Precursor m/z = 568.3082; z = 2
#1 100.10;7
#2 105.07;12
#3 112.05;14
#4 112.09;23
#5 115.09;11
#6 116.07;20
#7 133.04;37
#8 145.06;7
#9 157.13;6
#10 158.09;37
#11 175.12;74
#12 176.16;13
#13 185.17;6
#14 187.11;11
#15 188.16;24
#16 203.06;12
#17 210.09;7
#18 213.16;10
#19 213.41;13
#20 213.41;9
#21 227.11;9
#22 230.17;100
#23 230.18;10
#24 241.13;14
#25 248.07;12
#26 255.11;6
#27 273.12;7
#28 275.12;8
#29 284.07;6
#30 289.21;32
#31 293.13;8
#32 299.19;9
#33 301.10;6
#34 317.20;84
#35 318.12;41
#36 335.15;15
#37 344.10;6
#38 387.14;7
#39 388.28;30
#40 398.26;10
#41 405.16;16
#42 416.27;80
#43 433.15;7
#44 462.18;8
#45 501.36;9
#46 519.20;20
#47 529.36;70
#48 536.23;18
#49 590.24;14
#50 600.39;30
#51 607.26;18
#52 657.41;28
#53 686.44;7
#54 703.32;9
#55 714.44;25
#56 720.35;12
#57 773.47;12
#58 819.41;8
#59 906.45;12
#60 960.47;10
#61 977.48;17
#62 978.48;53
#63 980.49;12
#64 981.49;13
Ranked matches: {"(+229.16)-SVLAGGSC(+57.02)R": "confident"}
Molecular formula: C43[13C]4H83N14[15N]O15S
Calculated mass: 1134.6018 Da
Mass error: +0.0 ppm
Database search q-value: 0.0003
Neutral mass: 1134.602 Da
Cleavage: one end was not made by the enzyme
Order taken from the database: none
Peak labels: 112.09 = Imm-R-NH3 | 133.04 = Imm-C(cam) | 145.06 = int. GS | 158.09 = y1-NH3 | 175.12 = y1 | 185.17 = int. VL-CO | 213.16 = int. VL | 230.17 = intact tag | 248.07 = int. SC(+57.02) | 273.12 = int. AGGS | 289.21 = a1 | 317.20 = b1 | 318.12 = y2-NH3 | 335.15 = y2 | 388.28 = a2 | 398.26 = b2-H2O | 405.16 = y3-NH3 | 416.27 = b2 | 462.18 = y4-NH3 | 501.36 = a3 | 519.20 = y5-NH3 | 529.36 = b3 | 536.23 = y5 | 590.24 = y6-NH3 | 600.39 = b4 | 607.26 = y6 | 657.41 = b5 | 686.44 = a6 | 703.32 = y7-NH3 | 714.44 = b6 | 720.35 = y7 | 819.41 = y8

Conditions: The biological material was derived from Drosophila melanogaster. EdU pulse (about 10 min) or thymidine chase (30 min), formaldehyde fixation, click biotinylation, streptavidin capture; trypsin digestion, TMT10plex labelling, MudPIT LC-MS/MS on Exploris 480 (embryos) or Q Exactive HF (S2 cells), Proteome Discoverer search results. Experimental condition: material: whole embryos; time: 3-5 h after egg laying (post-MZT); extract: iPOND streptavidin pull-down of EdU-labelled nascent chromatin; multiplexed conditions: EdU pulse and thymidine chase replicates. Proteolytic enzyme: trypsin. Acquired with HCD fragmentation.